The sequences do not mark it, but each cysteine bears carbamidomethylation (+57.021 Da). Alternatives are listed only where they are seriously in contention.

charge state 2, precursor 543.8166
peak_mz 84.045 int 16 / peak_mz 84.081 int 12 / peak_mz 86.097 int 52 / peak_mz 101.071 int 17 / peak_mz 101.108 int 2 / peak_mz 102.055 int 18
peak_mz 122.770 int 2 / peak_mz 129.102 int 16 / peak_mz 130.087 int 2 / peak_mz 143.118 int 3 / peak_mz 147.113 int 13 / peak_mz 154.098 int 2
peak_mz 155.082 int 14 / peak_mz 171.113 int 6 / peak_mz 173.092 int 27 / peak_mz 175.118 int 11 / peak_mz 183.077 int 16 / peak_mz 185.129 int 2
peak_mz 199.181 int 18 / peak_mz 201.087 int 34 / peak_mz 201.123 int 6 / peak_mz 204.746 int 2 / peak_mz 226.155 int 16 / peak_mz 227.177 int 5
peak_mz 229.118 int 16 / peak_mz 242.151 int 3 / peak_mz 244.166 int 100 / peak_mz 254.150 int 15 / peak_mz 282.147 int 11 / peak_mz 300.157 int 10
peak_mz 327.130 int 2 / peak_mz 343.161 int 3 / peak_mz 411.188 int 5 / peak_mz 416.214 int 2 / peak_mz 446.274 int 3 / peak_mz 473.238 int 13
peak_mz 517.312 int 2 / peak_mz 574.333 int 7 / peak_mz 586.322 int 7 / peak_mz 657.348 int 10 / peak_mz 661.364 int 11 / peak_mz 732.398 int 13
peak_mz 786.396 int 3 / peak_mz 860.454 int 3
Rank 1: LLQASGATVAR 0.99
Formula: C46H83N15O15
Calculated mass: 1085.6193 Da
Precursor mass error: -0.6 ppm
Bond coverage: 7 of 10
Measured neutral mass: 1085.619 Da
Annotation:
m/z 84.045: Q-NH3 immonium
m/z 86.097: L/I immonium
m/z 101.071: Q immonium
m/z 175.118: y1+
m/z 199.181: a2+
m/z 227.177: b2+
m/z 446.274: y4+
m/z 517.312: y5+
m/z 574.333: y6+
m/z 661.364: y7+
m/z 732.398: y8+
m/z 860.454: y9+
Probably mixed in: EAVEALGGDPK, 2+, precursor 543.28. Ions: y1+ 147.113, b2+ 201.087, y2+ 244.166, b3+ 300.157, y4+ 416.214, y5+ 473.238, y6+ 586.322, y8+ 786.396

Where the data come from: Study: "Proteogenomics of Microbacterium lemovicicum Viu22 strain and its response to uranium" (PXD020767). Organism: Microbacterium sp. LEw-1055. Sample conditions: strain: Viu22. The digest was prepared with trypsin. These spectra were measured on Q Exactive HF.